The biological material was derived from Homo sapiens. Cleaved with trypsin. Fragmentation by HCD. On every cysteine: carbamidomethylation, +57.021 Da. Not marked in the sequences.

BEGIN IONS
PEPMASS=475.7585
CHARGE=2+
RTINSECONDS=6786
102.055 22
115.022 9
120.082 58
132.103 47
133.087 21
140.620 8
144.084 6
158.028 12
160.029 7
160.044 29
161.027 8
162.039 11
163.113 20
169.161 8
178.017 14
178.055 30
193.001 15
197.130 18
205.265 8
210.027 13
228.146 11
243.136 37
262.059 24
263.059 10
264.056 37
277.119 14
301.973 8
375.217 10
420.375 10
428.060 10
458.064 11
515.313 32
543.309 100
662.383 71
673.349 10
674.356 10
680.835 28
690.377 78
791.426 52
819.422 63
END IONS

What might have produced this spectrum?
ARFPAFEL (confidence 0.99)

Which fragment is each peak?
y1 132.103, b2 228.146, b3 375.217, b5 543.309, b6 690.377, b7 819.422, y2-H2O 243.136, b6-NH3 673.349, a5 515.313, a6 662.383, a7 791.426, internal FE 277.119, imm E 102.055, imm F 120.082

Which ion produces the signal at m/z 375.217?
That's b3 at m/z 375.217, in other words the first 3 residues (ARF), charge 1+.

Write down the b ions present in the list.
b2, b3, b5, b6 and b7.

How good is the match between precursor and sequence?
Calc. m/z 475.7584, error +0.3 ppm.